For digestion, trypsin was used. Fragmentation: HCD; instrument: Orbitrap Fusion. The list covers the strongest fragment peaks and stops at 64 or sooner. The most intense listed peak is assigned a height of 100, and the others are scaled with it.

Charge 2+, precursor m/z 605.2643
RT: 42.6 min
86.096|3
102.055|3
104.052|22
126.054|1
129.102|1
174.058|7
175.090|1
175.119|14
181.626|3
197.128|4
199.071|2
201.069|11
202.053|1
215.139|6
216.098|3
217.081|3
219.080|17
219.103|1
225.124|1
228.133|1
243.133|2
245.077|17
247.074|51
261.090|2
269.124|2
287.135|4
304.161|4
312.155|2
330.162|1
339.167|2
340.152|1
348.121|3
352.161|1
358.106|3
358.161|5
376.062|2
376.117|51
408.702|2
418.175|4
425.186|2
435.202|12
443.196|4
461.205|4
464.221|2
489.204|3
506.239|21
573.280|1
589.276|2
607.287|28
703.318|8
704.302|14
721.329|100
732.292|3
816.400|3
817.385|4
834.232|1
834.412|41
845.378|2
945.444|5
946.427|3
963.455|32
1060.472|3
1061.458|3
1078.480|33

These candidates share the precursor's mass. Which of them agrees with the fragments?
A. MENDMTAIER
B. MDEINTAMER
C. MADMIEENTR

B
For the b and y ions, the match counts are 4 for A, 12 for B and 2 for C.

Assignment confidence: 99%
Assignments:
721.329,y6
376.117,b3
247.074,b2
834.412,y7
1078.480,y9
963.455,y8
607.287,y5
104.052,M immonium
506.239,y4
219.080,a2
245.077,int DE
175.119,y1
435.202,y3
703.318,y6-H2O
215.139,int EI-CO
945.444,y8-H2O
358.161,int DEI
817.385,y7-NH3
461.205,a4
304.161,y2
287.135,y2-NH3
418.175,y3-NH3
348.121,a3
217.081,int DE-CO
489.204,b4
946.427,y8-NH3
1061.458,y9-NH3
216.098,int NT
102.055,E immonium
1060.472,y9-H2O
86.096,L/I immonium
358.106,b3-H2O
816.400,y7-H2O
589.276,y5-H2O
243.133,int EI
408.702,y7-H2O++
261.090,int ME
340.152,int DEI-H2O
225.124,int EI-H2O
352.161,y6-H2O++
228.133,int IN